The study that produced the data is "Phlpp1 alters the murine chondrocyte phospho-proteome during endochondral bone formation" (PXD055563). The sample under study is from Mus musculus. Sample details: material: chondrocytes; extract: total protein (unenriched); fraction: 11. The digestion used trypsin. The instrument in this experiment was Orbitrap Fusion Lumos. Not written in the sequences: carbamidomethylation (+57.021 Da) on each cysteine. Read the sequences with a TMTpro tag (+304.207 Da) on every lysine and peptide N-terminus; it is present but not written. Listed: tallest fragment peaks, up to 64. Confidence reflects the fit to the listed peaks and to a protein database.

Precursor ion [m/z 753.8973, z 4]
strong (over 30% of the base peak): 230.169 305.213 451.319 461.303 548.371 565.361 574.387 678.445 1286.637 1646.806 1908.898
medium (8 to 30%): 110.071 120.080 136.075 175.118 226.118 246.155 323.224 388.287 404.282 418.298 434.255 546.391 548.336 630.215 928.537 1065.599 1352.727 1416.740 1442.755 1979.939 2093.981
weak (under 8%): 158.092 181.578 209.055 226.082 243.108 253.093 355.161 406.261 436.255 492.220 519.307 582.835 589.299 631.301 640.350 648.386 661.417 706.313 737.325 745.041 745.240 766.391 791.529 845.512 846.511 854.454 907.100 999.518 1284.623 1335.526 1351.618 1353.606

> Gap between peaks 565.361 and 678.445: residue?
The residue matching the gap of 113.084 is leucine or isoleucine (L/I), residue mass 113.084.

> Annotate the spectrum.
451.319 y1
565.361 y2
678.445 y3
791.529 y4
404.282 b1
461.303 b2
574.387 b3
928.537 b6
1065.599 b7
582.835 b8²⁺
640.350 b9²⁺
1416.740 b10
766.391 b11²⁺
1646.806 b12
1908.898 b14
1979.939 b15
2093.981 b16
548.336 y2-NH3
661.417 y3-NH3
546.391 a3
226.118 PQ internal
243.108 NQ internal
253.093 DH internal
355.161 PQE internal
492.220 PQEH internal
706.313 PQEHVD internal
110.071 imm H
120.080 imm F
305.213 intact tag

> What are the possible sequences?
VGIPQEHVDHDDFDANQLLNK
Confidence: 99%

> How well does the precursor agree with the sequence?
+0.1 ppm, based on a calculated m/z of 753.8972.